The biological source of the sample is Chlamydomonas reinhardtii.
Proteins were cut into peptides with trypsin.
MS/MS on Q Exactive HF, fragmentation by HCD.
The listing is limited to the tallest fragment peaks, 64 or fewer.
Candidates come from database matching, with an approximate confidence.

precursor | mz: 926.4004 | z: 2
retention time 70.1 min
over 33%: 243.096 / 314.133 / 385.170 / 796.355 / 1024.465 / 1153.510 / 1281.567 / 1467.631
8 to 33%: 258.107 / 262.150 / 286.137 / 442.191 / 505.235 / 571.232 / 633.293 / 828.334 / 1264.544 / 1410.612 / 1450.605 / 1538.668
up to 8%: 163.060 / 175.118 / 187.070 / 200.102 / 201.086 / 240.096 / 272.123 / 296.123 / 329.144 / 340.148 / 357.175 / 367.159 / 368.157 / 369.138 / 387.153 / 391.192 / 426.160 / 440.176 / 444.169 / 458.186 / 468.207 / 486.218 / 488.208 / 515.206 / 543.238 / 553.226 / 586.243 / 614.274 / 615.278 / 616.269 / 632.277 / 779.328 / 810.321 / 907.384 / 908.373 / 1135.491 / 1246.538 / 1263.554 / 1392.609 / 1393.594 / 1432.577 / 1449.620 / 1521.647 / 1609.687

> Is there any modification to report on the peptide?
Yes, modified as follows: acetylation on the N-terminus.

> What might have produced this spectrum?
(ac)-AEAAGEQEVEYQNESR (0.99)

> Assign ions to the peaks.
ion	m/z
y(1)+	175.118
internal GE	187.070
internal AAG	200.102
internal EA	201.086
internal EQ-H2O	240.096
b(2)+	243.096
internal EQ	258.107
y(2)+	262.150
internal EAA	272.123
a(3)+	286.137
b(3)-H2O+	296.123
b(3)+	314.133
internal EAAG	329.144
a(4)+	357.175
b(4)-H2O+	367.159
b(4)+	385.170
y(3)+	391.192
b(5)+	442.191
internal GEQE	444.169
internal EQEV	486.218
y(4)-NH3+	488.208
y(4)+	505.235
a(6)+	543.238
b(6)-H2O+	553.226
b(6)+	571.232
y(5)-H2O+	615.278
y(5)-NH3+	616.269
y(10)-H2O++	632.277
y(5)+	633.293
y(6)-NH3+	779.328
y(6)+	796.355
b(8)-H2O+	810.321
b(8)+	828.334
y(7)-H2O+	907.384
y(7)-NH3+	908.373
y(8)+	1024.465
y(9)-H2O+	1135.491
y(9)+	1153.510
y(10)-H2O+	1263.554
y(10)-NH3+	1264.544
y(10)+	1281.567
y(11)-H2O+	1392.609
y(11)+	1410.612
y(12)-H2O+	1449.620
y(12)-NH3+	1450.605
y(12)+	1467.631
y(13)-NH3+	1521.647
y(13)+	1538.668

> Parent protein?
Uncharacterized protein (CHLRE_17g706600v5, A0A2K3CPA4), residues 2 to 17.